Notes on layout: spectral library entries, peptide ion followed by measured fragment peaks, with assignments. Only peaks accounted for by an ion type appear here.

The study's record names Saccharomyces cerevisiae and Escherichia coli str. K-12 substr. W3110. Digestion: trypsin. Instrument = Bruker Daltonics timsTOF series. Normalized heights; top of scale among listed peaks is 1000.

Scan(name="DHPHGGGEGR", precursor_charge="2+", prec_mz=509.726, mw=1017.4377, mz_array=[232.139, 374.674, 418.203, 475.228, 515.221, 532.248, 535.225, 652.274, 669.304, 749.328, 766.357], intensity_array=[32, 50, 35, 132, 33, 457, 83, 48, 437, 115, 1000], annotation=["y2", "y8-18^2", "y4", "y5", "y6-17", "y6", "int PHGGGE", "y7-17", "y7", "y8-17", "y8"])
Match confidence: almost certain

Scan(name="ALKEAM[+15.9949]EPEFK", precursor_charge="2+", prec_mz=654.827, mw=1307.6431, mz_array=[495.295, 520.279, 789.378, 867.401, 932.431, 996.428, 1015.476, 1124.522], intensity_array=[90, 316, 187, 224, 518, 319, 197, 1000], annotation=["b5-18", "y4", "b7", "y7", "y8-64", "y8", "b9", "y9"])
Match confidence: almost certain